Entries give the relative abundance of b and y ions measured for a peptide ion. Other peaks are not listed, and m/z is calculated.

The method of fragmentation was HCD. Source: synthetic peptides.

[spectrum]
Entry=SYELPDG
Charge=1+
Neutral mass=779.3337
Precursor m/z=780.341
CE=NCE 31
mz|Relative %|annotation
191.07|1|y2
251.10|29|b2
288.12|100|y3
380.15|77|b3
401.20|13|y4
493.23|11|b4
590.28|1|b5

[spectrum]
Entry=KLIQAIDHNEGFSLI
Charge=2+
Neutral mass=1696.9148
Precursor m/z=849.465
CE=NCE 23
mz|Relative %|annotation
355.27|7|b3
581.81|7|b10^2
610.33|14|b11^2
667.45|14|b6
683.86|57|b12^2
727.38|79|b13^2
783.92|100|b14^2
1031.48|14|y9

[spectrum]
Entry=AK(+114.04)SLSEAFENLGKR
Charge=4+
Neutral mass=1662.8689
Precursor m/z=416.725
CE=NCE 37
mz|Relative %|annotation
175.12|54|y1
294.18|7|y5^2
303.21|7|y2
314.18|21|b2
358.71|11|y6^2
360.24|60|y3
401.21|30|b3
432.24|27|y7^2
467.76|17|y8^2
473.32|39|y4
514.30|7|b4
532.28|4|y9^2
587.36|100|y5
601.33|5|b5
716.40|100|y6
863.47|47|y7
934.51|39|y8

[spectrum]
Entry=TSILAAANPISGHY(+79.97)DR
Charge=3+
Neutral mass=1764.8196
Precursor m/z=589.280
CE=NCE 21
mz|Relative %|annotation
175.12|1|y1
189.09|8|b2
302.17|15|b3
415.26|9|b4
486.29|4|b5
512.72|5|y8^2
557.33|2|b6
569.74|9|y9^2
605.26|20|y10^2
640.77|49|y11^2
676.29|100|y12^2
727.26|1|y5
732.84|73|y13^2
789.38|22|y14^2
814.29|3|y6
832.89|2|y15^2
1024.42|4|y8

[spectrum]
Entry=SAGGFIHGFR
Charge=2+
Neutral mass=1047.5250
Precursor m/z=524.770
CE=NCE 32
mz|Relative %|annotation
159.08|33|b2
175.12|11|y1
216.10|7|b3
273.12|12|b4
315.18|12|y5^2
322.19|5|y2
379.21|54|y3
388.71|10|y6^2
417.22|18|y7^2
420.19|13|b5
445.74|73|y8^2
481.25|35|y9^2
516.27|100|y4
533.27|3|b6
629.35|50|y5
670.33|5|b7
727.35|2|b8
776.42|17|y6
833.44|18|y7
874.42|3|b9
890.46|90|y8
961.50|4|y9

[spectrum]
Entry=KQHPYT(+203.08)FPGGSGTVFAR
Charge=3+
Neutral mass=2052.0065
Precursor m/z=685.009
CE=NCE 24
mz|Relative %|annotation
175.12|3|y1
257.16|6|b2
393.22|2|y3
394.22|51|b3
474.75|100|y10^2
492.29|3|y4
548.28|15|y11^2
593.34|2|y5
601.80|2|b8^2
630.31|2|b9^2
654.34|7|b5
737.39|12|y7
794.42|10|y8
851.44|15|y9
904.44|9|b15^2
948.49|61|y10
1095.56|4|y11
1105.53|3|b7

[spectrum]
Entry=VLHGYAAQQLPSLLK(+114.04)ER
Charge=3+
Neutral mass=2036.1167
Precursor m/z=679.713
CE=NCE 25
mz|Relative %|annotation
175.12|1|y1
304.16|2|y2
350.22|2|b3
356.69|1|b7^2
420.72|14|b8^2
478.78|47|y7^2
484.75|32|b9^2
535.32|5|y8^2
541.29|9|b10^2
546.30|6|y3
570.30|2|b5
641.34|5|b6
659.38|9|y4
712.38|10|b7
772.47|4|y5
840.44|13|b8
844.46|1|y14^2
859.50|8|y6
912.99|2|y15^2
956.55|100|y7
968.49|30|b9
1069.64|6|y8
1081.58|16|b10
1197.69|2|y9

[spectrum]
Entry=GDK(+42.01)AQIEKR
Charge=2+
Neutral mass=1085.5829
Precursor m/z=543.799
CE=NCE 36
mz|Relative %|annotation
173.06|8|b2
175.12|33|y1
303.21|48|y2
337.20|1|y5^2
343.16|67|b3
372.72|3|y6^2
414.20|11|b4
432.26|28|y3
457.77|30|y7^2
515.29|5|y8^2
542.26|4|b5
545.34|38|y4
673.40|67|y5
744.44|100|y6
914.54|9|y7

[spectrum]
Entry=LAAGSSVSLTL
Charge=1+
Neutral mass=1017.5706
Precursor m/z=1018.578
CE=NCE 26
mz|Relative %|annotation
233.15|9|y2
313.19|6|b4
346.23|4|y3
400.22|20|b5
433.27|9|y4
487.25|29|b6
532.33|6|y5
586.32|100|b7
619.37|10|y6
673.35|77|b8
763.42|13|y8
786.44|73|b9
834.46|37|y9
887.48|82|b10

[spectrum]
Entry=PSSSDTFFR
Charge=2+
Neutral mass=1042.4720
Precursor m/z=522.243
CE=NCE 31
mz|Relative %|annotation
175.12|5|y1
185.09|19|b2
272.12|2|b3
322.19|2|y2
469.26|4|y3
474.18|4|b5
570.30|22|y4
685.33|9|y5
772.36|17|y6
859.39|65|y7
946.43|100|y8

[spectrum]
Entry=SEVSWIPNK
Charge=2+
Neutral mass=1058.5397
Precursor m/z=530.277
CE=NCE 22
mz|Relative %|annotation
147.11|3|y1
217.08|100|b2
261.16|2|y2
316.15|30|b3
358.21|68|y3
403.18|10|b4
422.24|20|y7^2
471.29|20|y4
486.76|2|y8^2
589.26|7|b5
657.37|26|y5
702.35|14|b6
744.40|89|y6
843.47|83|y7

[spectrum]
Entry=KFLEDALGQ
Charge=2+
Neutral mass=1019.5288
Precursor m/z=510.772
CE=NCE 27
mz|Relative %|annotation
147.08|57|y1
204.10|100|y2
276.17|3|b2
317.18|11|y3
352.68|2|b6^2
388.22|3|y4
389.25|8|b3
409.23|2|b7^2
437.74|3|b8^2
503.25|3|y5
518.30|7|b4
632.29|2|y6
633.32|9|b5
704.36|31|b6
745.37|2|y7
817.45|74|b7
874.47|35|b8